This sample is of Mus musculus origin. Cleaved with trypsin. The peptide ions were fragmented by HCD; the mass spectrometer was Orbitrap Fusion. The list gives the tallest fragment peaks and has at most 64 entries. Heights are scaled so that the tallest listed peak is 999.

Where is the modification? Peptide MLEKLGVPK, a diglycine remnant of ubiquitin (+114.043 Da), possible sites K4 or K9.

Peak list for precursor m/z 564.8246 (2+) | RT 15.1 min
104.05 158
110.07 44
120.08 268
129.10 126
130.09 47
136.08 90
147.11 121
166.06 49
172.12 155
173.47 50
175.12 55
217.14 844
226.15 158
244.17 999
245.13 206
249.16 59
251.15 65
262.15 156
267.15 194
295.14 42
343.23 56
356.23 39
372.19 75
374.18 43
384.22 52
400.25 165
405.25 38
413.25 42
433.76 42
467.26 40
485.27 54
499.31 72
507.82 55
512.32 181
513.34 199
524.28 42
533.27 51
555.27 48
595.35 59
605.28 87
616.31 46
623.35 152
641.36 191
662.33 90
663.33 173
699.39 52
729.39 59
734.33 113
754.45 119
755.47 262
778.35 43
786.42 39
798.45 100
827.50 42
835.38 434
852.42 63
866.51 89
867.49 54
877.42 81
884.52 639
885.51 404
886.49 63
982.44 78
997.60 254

Site assignment: K4 (MLEK(gg)LGVPK). The modification must be on K4, not on K9, to fit y2 at 244.17, y4 at 400.25 and y5 at 513.34.

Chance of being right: 99%
Peaks accounted for:
y1	147.11
y2	244.17
y3	343.23
y4	400.25
y5	513.34
y6	755.47
y7	884.52
y8	997.60
y8^2	499.31
b2	245.13
b3	374.18
b4	616.31
b5	729.39
b6	786.42
y1-H2O	129.10
y1-NH3	130.09
y2-H2O	226.15
y7-H2O	866.51
y7-H2O^2	433.76
a2	217.14
internal K(gg)L	356.23
internal EK(gg)	372.19
internal K(gg)LG	413.25
internal LEK(gg)-H2O	467.26
internal LEK(gg)	485.27
internal K(gg)LGV	512.32
M immonium	104.05